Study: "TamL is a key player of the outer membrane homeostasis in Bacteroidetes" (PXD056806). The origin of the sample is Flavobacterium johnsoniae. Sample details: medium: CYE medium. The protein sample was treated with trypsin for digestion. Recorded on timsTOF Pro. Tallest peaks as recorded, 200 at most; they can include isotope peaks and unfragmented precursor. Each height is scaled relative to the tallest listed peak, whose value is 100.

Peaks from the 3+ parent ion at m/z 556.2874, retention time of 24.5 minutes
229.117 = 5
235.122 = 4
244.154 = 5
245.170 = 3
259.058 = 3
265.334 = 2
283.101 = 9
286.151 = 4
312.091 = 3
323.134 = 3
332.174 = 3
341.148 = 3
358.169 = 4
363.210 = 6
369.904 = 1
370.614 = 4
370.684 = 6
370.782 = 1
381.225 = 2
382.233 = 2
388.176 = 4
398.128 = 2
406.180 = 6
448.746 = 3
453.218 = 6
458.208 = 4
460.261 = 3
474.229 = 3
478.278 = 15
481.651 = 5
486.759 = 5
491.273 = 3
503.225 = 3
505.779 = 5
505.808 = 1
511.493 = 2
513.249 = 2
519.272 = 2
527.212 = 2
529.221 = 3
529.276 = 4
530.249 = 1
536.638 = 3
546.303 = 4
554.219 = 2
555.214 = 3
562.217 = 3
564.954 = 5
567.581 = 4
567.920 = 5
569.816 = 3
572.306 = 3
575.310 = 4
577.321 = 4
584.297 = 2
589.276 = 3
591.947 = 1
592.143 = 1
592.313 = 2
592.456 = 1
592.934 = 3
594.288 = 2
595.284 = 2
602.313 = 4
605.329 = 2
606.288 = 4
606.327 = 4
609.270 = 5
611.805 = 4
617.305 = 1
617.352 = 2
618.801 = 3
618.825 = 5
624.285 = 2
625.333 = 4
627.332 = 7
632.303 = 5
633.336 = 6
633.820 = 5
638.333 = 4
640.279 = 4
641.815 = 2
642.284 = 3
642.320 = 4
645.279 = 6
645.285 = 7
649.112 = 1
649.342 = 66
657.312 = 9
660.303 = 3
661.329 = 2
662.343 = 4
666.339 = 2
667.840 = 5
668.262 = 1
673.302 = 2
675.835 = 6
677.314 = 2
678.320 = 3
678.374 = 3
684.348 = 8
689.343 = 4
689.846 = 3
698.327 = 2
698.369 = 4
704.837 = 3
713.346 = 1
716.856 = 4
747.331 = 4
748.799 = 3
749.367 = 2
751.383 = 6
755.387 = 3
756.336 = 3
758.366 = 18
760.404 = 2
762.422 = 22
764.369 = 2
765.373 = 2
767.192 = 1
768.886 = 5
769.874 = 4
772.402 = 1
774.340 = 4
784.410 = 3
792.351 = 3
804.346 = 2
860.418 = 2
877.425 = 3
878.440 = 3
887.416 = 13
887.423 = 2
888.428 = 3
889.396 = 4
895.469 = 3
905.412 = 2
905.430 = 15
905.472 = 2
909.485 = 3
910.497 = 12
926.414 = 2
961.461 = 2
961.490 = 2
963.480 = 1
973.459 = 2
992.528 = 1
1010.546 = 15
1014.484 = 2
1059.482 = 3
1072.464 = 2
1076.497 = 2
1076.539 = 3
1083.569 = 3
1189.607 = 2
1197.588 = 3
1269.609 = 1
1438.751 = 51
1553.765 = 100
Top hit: IDANDKTFIGNPHPK 99%
Molecular formula: C74H115N21O23 | Precursor error: -4.3 ppm | Intensity explained: 53% | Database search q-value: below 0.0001 | Protein match: TonB-linked outer membrane protein, SusC/RagA family (SAMN05444388_102529, A0A1M5JH18) | Observed mass: 1665.840 Da
Labelled peaks: 381.225 = y3, 478.278 = y4, 592.313 = y5, 649.342 = y6, 762.422 = y7, 909.485 = y8, 1010.546 = y9, 505.779 = y9++, 569.816 = y10++, 627.332 = y11++, 684.348 = y12++, 1438.751 = y13, 1553.765 = y14, 229.117 = b2, 529.221 = b5, 657.312 = b6, 758.366 = b7, 905.430 = b8, 453.218 = b8++, 363.210 = y3-H2O, 460.261 = y4-H2O, 632.303 = y6-NH3, 992.528 = y9-H2O, 618.825 = y11-NH3++, 675.835 = y12-NH3++, 768.886 = y14-NH3++, 640.279 = b6-NH3, 370.684 = b7-H2O++, 887.416 = b8-H2O, 529.276 = b10-H2O++, 1269.609 = b12-NH3, 358.169 = internal-NDK, 406.180 = internal-GNPH